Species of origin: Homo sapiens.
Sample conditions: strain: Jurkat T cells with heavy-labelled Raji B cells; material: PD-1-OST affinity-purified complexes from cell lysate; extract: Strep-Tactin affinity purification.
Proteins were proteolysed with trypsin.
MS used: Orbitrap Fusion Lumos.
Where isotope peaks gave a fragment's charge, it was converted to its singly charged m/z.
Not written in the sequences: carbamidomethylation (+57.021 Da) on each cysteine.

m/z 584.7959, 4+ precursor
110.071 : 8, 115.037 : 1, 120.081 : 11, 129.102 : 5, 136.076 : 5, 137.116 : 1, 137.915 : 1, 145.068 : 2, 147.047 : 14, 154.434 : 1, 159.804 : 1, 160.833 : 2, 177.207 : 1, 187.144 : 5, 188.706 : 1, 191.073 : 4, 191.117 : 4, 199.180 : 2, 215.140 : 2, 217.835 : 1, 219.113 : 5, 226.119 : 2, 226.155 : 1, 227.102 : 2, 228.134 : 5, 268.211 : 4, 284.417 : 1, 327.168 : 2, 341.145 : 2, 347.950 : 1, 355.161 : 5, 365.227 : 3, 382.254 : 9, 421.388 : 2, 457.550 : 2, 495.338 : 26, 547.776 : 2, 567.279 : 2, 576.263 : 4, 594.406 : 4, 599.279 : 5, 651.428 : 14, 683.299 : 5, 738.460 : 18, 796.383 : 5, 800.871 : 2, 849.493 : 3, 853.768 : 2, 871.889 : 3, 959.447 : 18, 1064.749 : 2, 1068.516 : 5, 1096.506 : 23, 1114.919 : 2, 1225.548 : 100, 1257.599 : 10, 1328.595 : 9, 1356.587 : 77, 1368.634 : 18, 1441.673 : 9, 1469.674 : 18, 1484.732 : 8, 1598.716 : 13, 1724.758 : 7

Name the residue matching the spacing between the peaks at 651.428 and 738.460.
The peaks are 87.032 apart, matching serine (S) with residue mass 87.032.

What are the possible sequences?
{"TR(+10)EGNDLYHEMIESGVINLK(+8)": "very high"}

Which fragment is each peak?
- 1225.55: b10
- 1356.59: b11
- 495.34: y4
- 1096.51: b9
- 1469.67: b12
- 959.45: b8
- 738.46: y7
- 651.43: y6
- 1598.72: b13
- 1441.67: a12
- 1328.60: a11
- 382.25: y3
- 110.07: imm H
- 1724.76: b15-H2O
- 1068.52: a9
- 796.38: b7
- 136.08: imm Y
- 228.13: internal-IN
- 683.30: b6
- 268.21: y2
- 594.41: y5
- 849.49: y8-H2O
- 871.89: b15²⁺
- 365.23: y3-NH3
- 137.12: y1-H2O

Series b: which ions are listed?
b6, b7, b8, b9, b10, b11, b12, b13 and b15.

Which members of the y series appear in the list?
y2, y3, y4, y5, y6 and y7.

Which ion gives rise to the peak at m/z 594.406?
Ion: y5. m/z: 594.406. Corresponds to the last 5 residues (VINLK), charge 1+.